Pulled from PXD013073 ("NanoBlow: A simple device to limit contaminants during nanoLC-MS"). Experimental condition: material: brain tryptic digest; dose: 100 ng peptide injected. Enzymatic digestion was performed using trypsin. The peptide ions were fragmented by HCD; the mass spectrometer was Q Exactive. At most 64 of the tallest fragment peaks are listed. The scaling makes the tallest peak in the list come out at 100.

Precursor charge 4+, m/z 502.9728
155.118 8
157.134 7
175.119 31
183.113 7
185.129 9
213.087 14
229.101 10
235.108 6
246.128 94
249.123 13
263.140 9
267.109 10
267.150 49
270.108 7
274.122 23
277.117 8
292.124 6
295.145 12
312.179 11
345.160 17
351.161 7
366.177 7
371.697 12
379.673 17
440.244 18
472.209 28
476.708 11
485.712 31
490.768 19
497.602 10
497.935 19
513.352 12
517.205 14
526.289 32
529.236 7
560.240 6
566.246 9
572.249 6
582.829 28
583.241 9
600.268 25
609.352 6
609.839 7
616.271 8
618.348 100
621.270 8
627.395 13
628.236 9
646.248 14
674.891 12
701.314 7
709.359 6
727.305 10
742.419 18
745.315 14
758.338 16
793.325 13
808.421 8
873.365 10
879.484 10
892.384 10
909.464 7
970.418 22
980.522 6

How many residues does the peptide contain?
16 amino acid residues.

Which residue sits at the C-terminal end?
Arginine, symbol R.

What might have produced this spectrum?
- FFESYHEVPDGTQC[Carbamidomethyl]HR: confident, 99%

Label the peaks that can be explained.
175.119 = y1, 267.150 = a2, 270.108 = internal PDG, 292.124 = y4-NH3^2, 295.145 = b2, 312.179 = y2, 351.161 = y5^2, 366.177 = internal HEV, 379.673 = y6^2, 472.209 = y3, 476.708 = y8-H2O^2, 485.712 = y8^2, 517.205 = internal ESYH, 529.236 = y13^3, 572.249 = y14^3, 583.241 = y4-NH3, 600.268 = y4, 621.270 = y15^3, 701.314 = y5, 758.338 = y6, 793.325 = b6-H2O, 873.365 = y7, 970.418 = y8

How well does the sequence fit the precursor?
The calculated value is m/z 502.9706, and the resulting error is +4.3 ppm.